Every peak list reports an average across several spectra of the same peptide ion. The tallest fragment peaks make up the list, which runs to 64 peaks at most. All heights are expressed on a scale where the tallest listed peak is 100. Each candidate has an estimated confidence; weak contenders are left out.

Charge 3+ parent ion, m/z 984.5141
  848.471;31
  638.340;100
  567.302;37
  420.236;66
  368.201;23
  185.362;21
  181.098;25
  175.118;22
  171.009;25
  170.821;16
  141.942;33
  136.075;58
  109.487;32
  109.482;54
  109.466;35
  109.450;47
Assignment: [+304.2054]-DFAPIIYTPTVGLVC[+57.0215]QNYSGLYR
Certainty: 60%
Peaks accounted for:
175.118 y1
420.236 b1
567.302 b2
638.340 b3
848.471 b5
136.075 immonium Y

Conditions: The analysed material came from Arabidopsis thaliana. For these spectra the fragmentation method was HCD.